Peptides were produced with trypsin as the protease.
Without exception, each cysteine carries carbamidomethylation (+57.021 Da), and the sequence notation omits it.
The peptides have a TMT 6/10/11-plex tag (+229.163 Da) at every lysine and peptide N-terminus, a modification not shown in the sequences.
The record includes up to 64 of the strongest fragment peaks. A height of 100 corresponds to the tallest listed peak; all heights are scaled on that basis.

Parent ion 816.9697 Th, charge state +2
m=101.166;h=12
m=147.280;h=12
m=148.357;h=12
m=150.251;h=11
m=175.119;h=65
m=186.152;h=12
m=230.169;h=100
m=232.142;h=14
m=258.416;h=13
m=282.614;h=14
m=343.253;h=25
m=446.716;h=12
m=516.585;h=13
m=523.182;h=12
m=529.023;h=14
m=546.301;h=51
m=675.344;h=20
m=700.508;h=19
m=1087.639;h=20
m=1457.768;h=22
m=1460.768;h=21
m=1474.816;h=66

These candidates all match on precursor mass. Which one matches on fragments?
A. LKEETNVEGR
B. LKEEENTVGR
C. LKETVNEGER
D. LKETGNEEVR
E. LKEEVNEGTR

Option B. Number of matched b and y ions: 5 for A, 7 for B, 3 for C, 3 for D and 4 for E.

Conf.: 0.99
Ions assigned:
175.119  y1
232.142  y2
546.301  y5
675.344  y6
343.253  b1
700.508  b2
1087.639  b5
230.169  whole tag